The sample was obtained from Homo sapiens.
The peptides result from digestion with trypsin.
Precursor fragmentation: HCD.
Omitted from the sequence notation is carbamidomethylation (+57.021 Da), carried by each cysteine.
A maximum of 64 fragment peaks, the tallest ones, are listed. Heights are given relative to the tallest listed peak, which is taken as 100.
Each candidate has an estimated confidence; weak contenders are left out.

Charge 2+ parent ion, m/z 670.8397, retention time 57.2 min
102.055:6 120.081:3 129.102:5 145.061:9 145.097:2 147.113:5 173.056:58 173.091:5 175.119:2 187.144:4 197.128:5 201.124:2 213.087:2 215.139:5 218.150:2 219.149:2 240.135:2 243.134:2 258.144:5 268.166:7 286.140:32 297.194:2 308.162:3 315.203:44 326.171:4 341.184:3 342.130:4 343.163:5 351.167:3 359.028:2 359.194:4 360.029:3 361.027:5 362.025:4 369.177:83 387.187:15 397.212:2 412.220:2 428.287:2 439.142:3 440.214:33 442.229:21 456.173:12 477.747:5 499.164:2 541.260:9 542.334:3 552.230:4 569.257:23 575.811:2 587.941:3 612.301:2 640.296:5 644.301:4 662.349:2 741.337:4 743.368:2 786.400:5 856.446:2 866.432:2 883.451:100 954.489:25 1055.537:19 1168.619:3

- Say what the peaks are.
  147.11 -> y1 | 218.15 -> y2 | 315.20 -> y3 | 428.29 -> y4 | 542.33 -> y5 | 786.40 -> y7 | 883.45 -> y8 | 442.23 -> y8++ | 954.49 -> y9 | 477.75 -> y9++ | 1055.54 -> y10 | 1168.62 -> y11 | 173.06 -> b1 | 286.14 -> b2 | 387.19 -> b3 | 129.10 -> y1-H2O | 201.12 -> y2-NH3 | 297.19 -> y3-H2O | 866.43 -> y8-NH3 | 575.81 -> y11-H2O++ | 369.18 -> b3-H2O | 440.21 -> b4-H2O | 145.06 -> a1 | 258.14 -> a2 | 359.19 -> a3 | 145.10 -> internal TA-CO | 173.09 -> internal TA | 187.14 -> internal LT-CO | 197.13 -> internal LT-H2O | 213.09 -> internal PD | 215.14 -> internal LT | 342.13 -> internal PDE | 456.17 -> internal PDEN | 569.26 -> internal PDENI | 102.06 -> Imm-E

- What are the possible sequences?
  (+43.01)-ELTAPDENIPAK (99%)

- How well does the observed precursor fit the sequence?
  Referenced to the computed m/z of 670.8383, the error is +2.2 ppm.

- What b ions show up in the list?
  b1, b2 and b3.

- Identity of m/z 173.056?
  Identity of m/z 173.056: b1 - the first residue (E), charge 1+.

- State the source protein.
  DNA topoisomerase 1 (TOP1, P11387), residues 604 to 615.